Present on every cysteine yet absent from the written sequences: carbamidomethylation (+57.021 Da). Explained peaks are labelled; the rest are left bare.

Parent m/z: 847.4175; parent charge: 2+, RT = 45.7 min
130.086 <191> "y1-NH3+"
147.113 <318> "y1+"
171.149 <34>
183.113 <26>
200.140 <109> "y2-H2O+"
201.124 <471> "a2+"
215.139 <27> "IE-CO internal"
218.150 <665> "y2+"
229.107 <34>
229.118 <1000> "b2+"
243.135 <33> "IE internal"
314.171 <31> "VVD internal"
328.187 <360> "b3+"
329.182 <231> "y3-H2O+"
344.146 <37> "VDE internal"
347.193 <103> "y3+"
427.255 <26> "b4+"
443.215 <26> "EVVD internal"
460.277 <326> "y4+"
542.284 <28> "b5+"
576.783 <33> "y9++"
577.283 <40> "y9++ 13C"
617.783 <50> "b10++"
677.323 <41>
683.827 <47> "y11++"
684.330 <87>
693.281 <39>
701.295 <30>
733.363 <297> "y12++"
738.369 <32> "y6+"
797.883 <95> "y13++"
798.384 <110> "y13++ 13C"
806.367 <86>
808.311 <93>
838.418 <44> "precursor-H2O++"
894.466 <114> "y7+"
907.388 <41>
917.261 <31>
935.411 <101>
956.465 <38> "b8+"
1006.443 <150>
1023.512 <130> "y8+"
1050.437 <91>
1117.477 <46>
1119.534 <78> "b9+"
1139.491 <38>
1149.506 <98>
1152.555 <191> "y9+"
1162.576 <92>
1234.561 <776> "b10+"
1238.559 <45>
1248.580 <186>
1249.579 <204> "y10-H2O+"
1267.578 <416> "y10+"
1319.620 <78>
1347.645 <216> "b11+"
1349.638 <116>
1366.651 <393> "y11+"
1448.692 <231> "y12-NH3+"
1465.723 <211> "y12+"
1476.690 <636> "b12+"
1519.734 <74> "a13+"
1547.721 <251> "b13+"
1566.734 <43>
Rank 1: VEVVDEERYDIEAK (prob. 0.99)
PTMs: none | Elemental formula: C73H116N18O28 | Precursor error: -0.1 ppm | Matched intensity: 84% | Backbone bonds with an ion: 13 of 13 | Source protein: Troponin I, slow skeletal muscle (Tnni1, Q9WUZ5) | Position in protein: 73-86 | Taxon: Mus musculus | Observed mass: 1692.820 Da | Residues the ladder does not order: none

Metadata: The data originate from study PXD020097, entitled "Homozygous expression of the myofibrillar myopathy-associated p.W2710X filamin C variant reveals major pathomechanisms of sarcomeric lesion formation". The biological material was derived from Mus musculus. Conditions of this sample: material: soleus muscle fiber sarcoplasm, laser-microdissected; extract: tryptic digest. The digest was prepared with trypsin. Acquired on Q Exactive.